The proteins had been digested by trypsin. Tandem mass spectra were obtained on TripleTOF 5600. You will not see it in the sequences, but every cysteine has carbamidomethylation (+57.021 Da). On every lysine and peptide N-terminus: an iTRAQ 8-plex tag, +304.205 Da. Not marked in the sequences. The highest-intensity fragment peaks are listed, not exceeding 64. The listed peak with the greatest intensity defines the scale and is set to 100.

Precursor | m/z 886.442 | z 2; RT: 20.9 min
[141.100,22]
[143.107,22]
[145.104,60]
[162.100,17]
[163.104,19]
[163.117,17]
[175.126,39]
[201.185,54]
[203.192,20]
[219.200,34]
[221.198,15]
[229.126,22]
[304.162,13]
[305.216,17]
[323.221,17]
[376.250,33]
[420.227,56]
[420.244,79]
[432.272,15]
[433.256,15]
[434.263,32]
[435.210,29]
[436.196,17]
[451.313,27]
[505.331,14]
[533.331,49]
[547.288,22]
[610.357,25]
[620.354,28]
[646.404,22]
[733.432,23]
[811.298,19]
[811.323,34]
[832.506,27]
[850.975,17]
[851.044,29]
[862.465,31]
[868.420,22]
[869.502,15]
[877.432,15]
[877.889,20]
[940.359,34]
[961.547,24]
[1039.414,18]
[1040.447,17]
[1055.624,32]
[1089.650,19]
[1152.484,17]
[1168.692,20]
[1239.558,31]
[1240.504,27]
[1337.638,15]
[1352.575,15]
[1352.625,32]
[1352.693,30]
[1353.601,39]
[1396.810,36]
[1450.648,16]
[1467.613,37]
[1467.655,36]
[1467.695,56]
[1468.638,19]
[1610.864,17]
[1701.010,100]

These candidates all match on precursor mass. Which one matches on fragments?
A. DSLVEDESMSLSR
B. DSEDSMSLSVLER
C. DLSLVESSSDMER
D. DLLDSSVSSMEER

C, sequence DLSLVESSSDMER.

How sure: 0.99
Interpreted peaks:
304.162 → y2
420.244 → b1
435.210 → y3
505.331 → a2
533.331 → b2
620.354 → b3
733.432 → b4
811.323 → y7
832.506 → b5
877.432 → parent-H2O²⁺
940.359 → y8
961.547 → b6
1239.558 → y11
1352.625 → y12